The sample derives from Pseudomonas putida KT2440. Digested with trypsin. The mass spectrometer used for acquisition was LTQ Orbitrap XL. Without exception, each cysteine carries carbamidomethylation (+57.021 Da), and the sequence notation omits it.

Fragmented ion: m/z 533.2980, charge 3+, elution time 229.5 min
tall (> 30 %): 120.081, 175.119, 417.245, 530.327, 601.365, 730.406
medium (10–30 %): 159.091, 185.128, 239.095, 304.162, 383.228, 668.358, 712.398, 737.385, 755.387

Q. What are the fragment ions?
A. 175.12 [y1 +R] | 304.16 [y2 +E] | 417.25 [y3 +I] | 530.33 [y4 +I] | 601.37 [y5 +A] | 730.41 [y6 +E] | 383.23 [b4] | 668.36 [b7 +VAD] | 755.39 [b8 +S] | 712.40 [y6-H2O] | 737.39 [b8-H2O] | 185.13 [int AI]

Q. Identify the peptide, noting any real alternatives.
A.
* VPSVVADSLEAIIER - almost certain

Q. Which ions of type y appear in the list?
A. y1, y2, y3, y4, y5 and y6.

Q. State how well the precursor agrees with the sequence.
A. -0.1 ppm, based on a calculated m/z of 533.2980.

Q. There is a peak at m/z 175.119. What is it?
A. The peak at m/z 175.119 is assigned to y1, which represents the last residue (R), charge 1+.